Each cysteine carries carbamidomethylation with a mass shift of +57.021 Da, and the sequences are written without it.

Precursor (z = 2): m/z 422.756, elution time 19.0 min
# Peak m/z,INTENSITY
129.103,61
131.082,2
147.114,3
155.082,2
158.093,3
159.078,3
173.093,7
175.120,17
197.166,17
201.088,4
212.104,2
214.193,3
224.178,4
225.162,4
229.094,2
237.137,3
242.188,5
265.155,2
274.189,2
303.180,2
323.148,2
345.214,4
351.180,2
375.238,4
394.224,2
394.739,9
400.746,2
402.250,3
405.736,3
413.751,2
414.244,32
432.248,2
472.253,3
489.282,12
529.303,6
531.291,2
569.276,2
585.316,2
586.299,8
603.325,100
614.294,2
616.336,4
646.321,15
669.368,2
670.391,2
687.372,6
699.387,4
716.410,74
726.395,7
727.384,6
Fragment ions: {"y1-NH3": 158.093, "y1": 175.120, "a2": 214.193, "b2-H2O": 224.178, "b2-NH3": 225.162, "int(NN)": 229.094, "b2": 242.188, "y2": 274.189, "y3": 375.238, "prec-H2O++": 413.751, "prec-NH3++": 414.244, "y4-NH3": 472.253, "y4": 489.282, "y5-H2O": 585.316, "y5-NH3": 586.299, "y5": 603.325, "b6": 670.391, "y6-NH3": 699.387, "y6": 716.410}
First choice: KINNTVR (prob. 0.99)
Modified residues: none
Molecular formula: C35H65N13O11
Stretches of unproven order: none

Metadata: Sample organism: Homo sapiens. Digested with trypsin. Fragmentation: HCD.